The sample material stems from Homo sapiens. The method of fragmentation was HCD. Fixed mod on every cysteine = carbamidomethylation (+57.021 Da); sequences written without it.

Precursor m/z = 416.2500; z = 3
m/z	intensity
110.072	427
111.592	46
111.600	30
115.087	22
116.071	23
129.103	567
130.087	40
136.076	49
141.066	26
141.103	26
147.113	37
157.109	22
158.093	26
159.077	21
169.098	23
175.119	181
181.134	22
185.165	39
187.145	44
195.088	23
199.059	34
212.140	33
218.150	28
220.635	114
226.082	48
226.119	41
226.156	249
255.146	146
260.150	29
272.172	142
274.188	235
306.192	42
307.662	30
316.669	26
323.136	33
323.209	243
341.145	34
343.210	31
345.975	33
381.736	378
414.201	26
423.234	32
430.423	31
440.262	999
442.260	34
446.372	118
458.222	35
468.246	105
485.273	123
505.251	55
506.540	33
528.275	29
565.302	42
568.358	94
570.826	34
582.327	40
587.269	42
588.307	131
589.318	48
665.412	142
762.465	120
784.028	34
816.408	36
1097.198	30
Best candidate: KINEPPKPAPR, firm
Formula: C56H95N17O15 | Matched intensity: 55% | Bonds covered: 7 of 10 | Taxon: Homo sapiens | Stretches of unproven order: K1-E4
Marked peaks: 175.119 = y1; 272.172 = y2; 343.210 = y3; 440.262 = y4; 220.635 = y4++; 568.358 = y5; 665.412 = y6; 762.465 = y7; 381.736 = y7++; 485.273 = b4; 582.327 = b5; 157.109 = y1-H2O; 158.093 = y1-NH3; 255.146 = y2-NH3; 423.234 = y4-NH3; 468.246 = b4-NH3; 565.302 = b5-NH3; 141.103 = int. PA-CO; 169.098 = int. PA; 226.156 = int. PK; 323.136 = int. NEP-H2O; 323.209 = int. PPK; 341.145 = int. NEP